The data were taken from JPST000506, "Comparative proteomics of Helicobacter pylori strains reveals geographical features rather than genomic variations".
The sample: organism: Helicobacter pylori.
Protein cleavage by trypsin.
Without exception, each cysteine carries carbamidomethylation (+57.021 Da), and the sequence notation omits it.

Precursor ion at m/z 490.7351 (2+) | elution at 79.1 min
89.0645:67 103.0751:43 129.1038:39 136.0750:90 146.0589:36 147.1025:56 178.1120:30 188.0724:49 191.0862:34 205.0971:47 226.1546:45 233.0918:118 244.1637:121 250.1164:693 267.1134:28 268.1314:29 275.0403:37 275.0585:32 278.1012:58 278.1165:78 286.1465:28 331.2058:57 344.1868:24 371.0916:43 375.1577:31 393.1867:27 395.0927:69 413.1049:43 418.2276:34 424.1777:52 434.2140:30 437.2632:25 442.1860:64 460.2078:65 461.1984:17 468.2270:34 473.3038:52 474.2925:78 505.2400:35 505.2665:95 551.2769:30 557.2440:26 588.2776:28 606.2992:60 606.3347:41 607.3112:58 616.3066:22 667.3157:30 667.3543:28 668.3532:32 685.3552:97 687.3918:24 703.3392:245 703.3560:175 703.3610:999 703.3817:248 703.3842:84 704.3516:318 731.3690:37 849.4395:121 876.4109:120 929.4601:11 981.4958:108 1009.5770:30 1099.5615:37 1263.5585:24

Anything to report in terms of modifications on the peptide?
No modifications to list.

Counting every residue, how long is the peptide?
It has 9 residues.

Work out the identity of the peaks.
* 244.1637 = y2 +PK
* 418.2276 = y4 +SS
* 505.2665 = y5 +S
* 606.2992 = y6 +T
* 703.3610 = y7 +P
* 278.1165 = b2 +NY
* 226.1546 = y2-H2O
* 685.3552 = y7-H2O
* 250.1164 = a2
* 136.0750 = imm Y

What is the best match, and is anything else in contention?
- NYPTSSSPK (0.99)

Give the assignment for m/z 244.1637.
m/z 244.1637 is labelled y2, which refers to the last 2 residues (PK), charge 1+.